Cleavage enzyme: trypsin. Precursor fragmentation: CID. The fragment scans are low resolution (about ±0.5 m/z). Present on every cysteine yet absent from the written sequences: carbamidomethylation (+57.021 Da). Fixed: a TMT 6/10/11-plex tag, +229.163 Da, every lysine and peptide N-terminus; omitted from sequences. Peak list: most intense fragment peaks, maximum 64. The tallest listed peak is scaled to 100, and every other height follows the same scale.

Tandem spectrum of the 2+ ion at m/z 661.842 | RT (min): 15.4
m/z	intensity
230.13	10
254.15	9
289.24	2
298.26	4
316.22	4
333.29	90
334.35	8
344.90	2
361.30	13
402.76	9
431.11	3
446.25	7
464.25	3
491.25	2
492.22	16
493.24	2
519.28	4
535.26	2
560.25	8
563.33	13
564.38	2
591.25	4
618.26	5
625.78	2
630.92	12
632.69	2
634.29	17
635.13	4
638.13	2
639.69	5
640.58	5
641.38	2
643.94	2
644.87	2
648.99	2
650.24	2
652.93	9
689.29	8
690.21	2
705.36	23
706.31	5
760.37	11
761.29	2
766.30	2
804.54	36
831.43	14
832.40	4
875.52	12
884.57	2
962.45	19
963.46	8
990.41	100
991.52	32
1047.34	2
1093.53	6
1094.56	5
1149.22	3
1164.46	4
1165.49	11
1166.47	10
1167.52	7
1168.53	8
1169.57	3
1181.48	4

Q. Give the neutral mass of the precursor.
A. First m/z − 1.00728, then × 2: 1321.669 Da.

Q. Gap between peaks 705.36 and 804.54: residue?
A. gap=99.18; residue=valine (V); residue mass=99.07

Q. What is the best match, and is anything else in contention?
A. MMAAAVADGTR
Assignment confidence: 99%
Alternative assignments: none

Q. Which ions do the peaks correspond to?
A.
316.22  y3-NH3+
333.29  a1+ or y3+
361.30  b1+
431.11  y4-NH3+
464.25  a2+
492.22  b2+
493.24  b2+ 13C
519.28  y5+
535.26  a3+
563.33  b3+
564.38  b3+ 13C
618.26  y6+
634.29  b4+
635.13  b4+ 13C
652.93  prec-H2O++
689.29  y7+
690.21  y7+ 13C
705.36  b5+
706.31  b5+ 13C
760.37  y8+
761.29  y8+ 13C
804.54  b6+
831.43  y9+
832.40  y9+ 13C
875.52  b7+
962.45  y10+
963.46  y10+ 13C
990.41  b8+
991.52  b8+ 13C

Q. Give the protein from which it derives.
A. A-kinase anchor protein 12 (AKAP12, Q02952), residues 891 to 901.

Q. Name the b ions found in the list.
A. b1, b2, b3, b4, b5, b6, b7 and b8.

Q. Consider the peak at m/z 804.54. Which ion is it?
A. Peak m/z 804.54 -> b6+: the first 6 residues (MMAAAV), charge 1+.

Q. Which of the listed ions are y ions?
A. y5, y6, y7, y8, y9 and y10.